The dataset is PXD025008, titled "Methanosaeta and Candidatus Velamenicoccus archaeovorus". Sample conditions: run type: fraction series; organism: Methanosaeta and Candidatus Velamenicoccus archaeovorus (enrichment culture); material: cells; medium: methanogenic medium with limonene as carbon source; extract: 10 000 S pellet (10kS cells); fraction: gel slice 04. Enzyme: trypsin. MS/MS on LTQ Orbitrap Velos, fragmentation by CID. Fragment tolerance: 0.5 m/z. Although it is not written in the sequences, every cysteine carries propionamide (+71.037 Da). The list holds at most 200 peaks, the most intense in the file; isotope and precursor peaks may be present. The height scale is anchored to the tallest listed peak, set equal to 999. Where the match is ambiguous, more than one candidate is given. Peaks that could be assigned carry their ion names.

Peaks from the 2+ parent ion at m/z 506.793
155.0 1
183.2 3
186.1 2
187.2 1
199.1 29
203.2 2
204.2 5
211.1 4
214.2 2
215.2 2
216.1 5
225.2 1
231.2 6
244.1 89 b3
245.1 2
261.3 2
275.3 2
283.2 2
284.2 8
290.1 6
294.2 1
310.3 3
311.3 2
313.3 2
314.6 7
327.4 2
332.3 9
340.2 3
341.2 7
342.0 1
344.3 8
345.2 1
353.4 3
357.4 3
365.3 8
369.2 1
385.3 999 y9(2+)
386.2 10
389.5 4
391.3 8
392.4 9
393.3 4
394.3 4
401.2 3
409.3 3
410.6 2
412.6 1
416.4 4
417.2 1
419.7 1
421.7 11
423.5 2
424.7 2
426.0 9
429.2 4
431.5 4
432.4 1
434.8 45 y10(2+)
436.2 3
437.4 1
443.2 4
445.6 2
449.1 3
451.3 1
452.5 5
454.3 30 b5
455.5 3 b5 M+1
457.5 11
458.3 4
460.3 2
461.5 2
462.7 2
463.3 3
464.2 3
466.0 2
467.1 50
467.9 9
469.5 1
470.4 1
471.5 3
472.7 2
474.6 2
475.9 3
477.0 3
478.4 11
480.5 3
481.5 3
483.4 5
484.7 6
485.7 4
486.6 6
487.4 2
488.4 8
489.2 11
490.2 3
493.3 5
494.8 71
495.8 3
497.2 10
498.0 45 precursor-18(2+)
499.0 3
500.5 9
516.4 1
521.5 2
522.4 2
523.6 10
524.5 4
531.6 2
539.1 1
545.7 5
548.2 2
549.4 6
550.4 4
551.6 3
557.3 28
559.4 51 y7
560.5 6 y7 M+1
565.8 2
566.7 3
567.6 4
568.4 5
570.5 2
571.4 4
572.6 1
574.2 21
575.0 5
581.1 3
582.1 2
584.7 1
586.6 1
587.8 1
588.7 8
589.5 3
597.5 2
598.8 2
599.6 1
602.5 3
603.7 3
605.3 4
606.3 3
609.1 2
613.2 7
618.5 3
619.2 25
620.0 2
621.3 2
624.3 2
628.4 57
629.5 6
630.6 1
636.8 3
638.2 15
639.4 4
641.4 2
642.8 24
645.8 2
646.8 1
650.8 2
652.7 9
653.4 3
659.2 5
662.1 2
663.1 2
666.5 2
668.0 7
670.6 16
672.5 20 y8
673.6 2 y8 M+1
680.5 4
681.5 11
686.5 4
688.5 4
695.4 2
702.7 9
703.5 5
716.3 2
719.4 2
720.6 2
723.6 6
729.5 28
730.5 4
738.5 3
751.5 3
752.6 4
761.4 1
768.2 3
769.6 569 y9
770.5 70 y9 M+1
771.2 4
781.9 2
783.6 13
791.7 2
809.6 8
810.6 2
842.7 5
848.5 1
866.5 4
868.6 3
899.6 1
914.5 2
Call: SGVPLGGLGAGK
Reliability: 0.90
Backbone bonds with an ion: 4 of 11
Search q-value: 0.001